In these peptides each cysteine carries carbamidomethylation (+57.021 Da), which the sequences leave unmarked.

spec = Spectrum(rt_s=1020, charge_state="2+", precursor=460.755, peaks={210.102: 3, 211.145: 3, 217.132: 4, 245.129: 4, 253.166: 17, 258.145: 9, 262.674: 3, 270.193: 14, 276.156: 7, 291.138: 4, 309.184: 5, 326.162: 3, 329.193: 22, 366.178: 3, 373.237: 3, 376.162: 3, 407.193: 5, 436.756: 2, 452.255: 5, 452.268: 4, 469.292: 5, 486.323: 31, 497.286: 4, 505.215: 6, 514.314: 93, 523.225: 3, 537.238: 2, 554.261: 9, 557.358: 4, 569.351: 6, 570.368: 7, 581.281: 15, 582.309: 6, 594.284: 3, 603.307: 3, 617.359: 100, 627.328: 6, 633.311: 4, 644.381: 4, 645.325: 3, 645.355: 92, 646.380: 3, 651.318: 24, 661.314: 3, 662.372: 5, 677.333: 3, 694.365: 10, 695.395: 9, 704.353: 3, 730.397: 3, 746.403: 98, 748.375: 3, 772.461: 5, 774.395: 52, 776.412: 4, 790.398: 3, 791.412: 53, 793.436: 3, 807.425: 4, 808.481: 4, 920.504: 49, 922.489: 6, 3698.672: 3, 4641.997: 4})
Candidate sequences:
1) LRPFMEK (prob. 99%)
Chemical formula: C42H69N11O10S | Calculated mass: 919.4950 Da | Share of listed intensity explained: 68% | Order not fixed by the main ion series: none
Annotation: b2-NH3 at 253.166 | y2-H2O at 258.145 | b2 at 270.193 | y2 at 276.156 | y5++ at 326.162 | y3 at 407.193 | b4-NH3 at 497.286 | PFME internal at 505.215 | b4 at 514.314 | y4-NH3 at 537.238 | y4 at 554.261 | a5 at 617.359 | y5-H2O at 633.311 | b5 at 645.355 | y5 at 651.318 | a6 at 746.403 | b6 at 774.395 | y6-NH3 at 790.398 | y6 at 807.425 | precursor at 920.504

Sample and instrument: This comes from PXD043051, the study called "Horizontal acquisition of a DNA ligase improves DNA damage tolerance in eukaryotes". Taxon: Adineta vaga. Recorded for this sample: material: whole animal soluble protein extract. Proteins were proteolysed with trypsin. The peptides were measured on timsTOF Pro.